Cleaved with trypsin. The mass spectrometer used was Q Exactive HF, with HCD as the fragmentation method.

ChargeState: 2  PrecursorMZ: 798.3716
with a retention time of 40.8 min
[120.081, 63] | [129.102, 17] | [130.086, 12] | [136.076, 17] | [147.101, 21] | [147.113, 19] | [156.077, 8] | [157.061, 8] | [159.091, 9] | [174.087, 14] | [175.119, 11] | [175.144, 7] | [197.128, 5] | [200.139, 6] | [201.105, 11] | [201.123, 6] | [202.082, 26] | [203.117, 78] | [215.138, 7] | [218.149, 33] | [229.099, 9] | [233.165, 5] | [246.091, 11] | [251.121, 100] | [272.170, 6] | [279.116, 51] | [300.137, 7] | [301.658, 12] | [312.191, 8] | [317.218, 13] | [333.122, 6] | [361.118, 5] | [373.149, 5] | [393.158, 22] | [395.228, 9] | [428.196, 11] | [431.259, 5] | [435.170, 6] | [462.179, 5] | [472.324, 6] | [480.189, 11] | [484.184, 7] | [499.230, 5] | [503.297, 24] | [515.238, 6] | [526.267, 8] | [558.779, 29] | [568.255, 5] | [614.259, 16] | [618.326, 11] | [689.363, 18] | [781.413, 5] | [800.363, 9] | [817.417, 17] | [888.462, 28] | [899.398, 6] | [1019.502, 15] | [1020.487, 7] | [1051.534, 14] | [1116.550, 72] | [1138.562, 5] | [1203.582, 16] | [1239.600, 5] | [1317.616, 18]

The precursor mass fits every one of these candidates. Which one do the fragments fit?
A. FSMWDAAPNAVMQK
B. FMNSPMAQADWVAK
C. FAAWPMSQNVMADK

FMNSPMAQADWVAK, labeled B. Matched b and y ions: 1 for A, 16 for B and 1 for C.

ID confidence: 99%
Assignments: 251.121 [a(2)+], 1116.550 [y(10)+], 120.081 [F immonium], 279.116 [b(2)+], 218.149 [y(2)+], 558.779 [y(10)++], 888.462 [y(8)+], 202.082 [internal NS], 503.297 [y(4)+], 393.158 [b(3)+], 147.113 [y(1)+], 689.363 [y(6)+], 1317.616 [y(12)+], 817.417 [y(7)+], 129.102 [y(1)-H2O+], 614.259 [internal PMAQAD], 1203.582 [y(11)+], 1019.502 [y(9)+], 174.087 [internal NS-CO], 317.218 [y(3)+], 130.086 [y(1)-NH3+], 428.196 [internal PMAQ], 618.326 [y(5)+], 246.091 [internal MN], 480.189 [b(4)+], 201.105 [internal PM-CO], 159.091 [W immonium], 229.099 [internal PM], 300.137 [internal PMA], 333.122 [internal MNS], 201.123 [y(2)-NH3+], 200.139 [y(2)-H2O+], 499.230 [internal PMAQA], 462.179 [b(4)-H2O+], 373.149 [internal ADW]